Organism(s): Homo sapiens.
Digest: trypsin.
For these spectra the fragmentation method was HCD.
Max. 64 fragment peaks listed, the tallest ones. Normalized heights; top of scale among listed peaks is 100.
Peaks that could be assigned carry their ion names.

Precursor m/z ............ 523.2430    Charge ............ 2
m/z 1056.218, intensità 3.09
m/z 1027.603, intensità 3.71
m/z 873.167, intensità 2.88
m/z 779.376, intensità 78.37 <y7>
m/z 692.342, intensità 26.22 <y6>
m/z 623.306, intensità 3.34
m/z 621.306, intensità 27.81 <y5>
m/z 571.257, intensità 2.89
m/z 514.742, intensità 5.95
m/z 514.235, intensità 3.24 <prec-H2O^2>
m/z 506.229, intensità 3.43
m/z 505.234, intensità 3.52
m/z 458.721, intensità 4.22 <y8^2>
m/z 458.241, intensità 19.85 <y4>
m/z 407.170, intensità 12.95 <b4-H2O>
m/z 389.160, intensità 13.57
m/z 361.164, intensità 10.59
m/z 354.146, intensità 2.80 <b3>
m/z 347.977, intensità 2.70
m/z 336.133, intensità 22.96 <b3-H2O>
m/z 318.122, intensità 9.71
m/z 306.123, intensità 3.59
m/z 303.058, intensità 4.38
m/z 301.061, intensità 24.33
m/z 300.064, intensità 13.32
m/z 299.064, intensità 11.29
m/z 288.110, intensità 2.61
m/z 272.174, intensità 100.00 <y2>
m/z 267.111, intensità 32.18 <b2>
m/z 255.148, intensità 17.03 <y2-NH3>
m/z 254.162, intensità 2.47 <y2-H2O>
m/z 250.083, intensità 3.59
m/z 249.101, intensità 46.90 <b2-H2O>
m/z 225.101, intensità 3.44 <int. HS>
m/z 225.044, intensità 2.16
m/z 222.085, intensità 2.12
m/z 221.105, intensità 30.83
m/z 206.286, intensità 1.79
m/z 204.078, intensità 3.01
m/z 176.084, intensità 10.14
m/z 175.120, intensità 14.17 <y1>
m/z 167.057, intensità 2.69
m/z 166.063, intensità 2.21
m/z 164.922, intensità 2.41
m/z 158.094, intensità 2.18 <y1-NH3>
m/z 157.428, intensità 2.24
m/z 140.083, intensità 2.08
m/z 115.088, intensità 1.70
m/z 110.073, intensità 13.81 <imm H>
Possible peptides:
* EHSAYGEPR | almost certain, 99%
Modified residues: none | Elemental formula: C44H64N14O16 | Error: +8.6 ppm | Bond coverage: 7 of 8 | Residues the ladder does not order: G6-E7